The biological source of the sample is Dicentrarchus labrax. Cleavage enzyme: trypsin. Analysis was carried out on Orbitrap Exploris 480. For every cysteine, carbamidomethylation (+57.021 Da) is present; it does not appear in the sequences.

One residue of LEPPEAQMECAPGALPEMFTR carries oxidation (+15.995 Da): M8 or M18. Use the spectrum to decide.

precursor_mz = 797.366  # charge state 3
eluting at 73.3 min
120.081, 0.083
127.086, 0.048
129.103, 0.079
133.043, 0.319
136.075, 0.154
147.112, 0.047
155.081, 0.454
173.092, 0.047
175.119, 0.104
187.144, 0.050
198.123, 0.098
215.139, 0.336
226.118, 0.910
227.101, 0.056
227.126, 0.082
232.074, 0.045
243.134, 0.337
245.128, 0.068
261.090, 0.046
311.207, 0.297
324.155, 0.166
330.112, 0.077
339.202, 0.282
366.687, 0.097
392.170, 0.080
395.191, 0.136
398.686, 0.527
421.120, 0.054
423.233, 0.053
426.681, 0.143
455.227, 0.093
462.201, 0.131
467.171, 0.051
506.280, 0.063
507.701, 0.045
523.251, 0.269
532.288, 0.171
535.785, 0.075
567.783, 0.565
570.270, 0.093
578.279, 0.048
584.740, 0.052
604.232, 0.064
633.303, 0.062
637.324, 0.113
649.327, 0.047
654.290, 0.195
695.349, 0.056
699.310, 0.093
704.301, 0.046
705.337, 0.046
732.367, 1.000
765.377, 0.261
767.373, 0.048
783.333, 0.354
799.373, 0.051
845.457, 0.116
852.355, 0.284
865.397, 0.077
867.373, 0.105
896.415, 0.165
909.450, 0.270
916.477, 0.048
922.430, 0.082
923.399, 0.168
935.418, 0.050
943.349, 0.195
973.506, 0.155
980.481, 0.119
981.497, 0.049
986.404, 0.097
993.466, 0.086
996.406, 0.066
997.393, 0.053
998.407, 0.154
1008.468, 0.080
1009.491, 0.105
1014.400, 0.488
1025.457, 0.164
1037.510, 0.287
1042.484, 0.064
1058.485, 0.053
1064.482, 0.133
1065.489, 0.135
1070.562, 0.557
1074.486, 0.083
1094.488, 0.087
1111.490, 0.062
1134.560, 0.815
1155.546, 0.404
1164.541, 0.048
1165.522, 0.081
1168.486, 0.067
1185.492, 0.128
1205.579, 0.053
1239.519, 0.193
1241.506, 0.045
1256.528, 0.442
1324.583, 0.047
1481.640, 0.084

The observation of y_6++ at 398.686, y_10++ at 567.783 and y_10 at 1134.560 is consistent with M18 and inconsistent with M8. The modification is assigned to M18: LEPPEAQMECAPGALPEM(+15.99)FTR.

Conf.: secure
Peaks accounted for: y_1 = 175.119, y_3 = 423.233, y_4 = 570.270, y_5 = 699.310, y_6++ = 398.686, y_7 = 909.450, y_7++ = 455.227, y_8 = 980.481, y_9 = 1037.510, y_10 = 1134.560, y_10++ = 567.783, y_19++ = 1074.486, b_2 = 243.134, b_6 = 637.324, b_7 = 765.377, b_8 = 896.415, b_9 = 1025.457, b_10 = 1185.492, b_11 = 1256.528, b_14 = 1481.640, y_6-CH4SO = 732.367, y_6-CH4SO++ = 366.687, y_9-CH4SO = 973.506, y_10-CH4SO = 1070.562, y_10-CH4SO++ = 535.785, y_19-CH4SO++ = 1042.484, a_2 = 215.139, int(APG) = 226.118, int(EPP) = 324.155, int(PGAL) = 339.202, int(PPEA) = 395.191, int(MEC) = 421.120, int(PPEAQ) = 523.251, int(PPEAQM) = 654.290, imm(F) = 120.081, imm(C(cam)) = 133.043
Another precursor seems to contribute: RSEYITDGAACVEAFLHCCK/3 at m/z 796.36, with y_1 = 147.112, y_3 = 467.171, y_4 = 604.232, b_5 = 649.327, b_8 = 922.430, y_7 = 935.418, b_9 = 993.466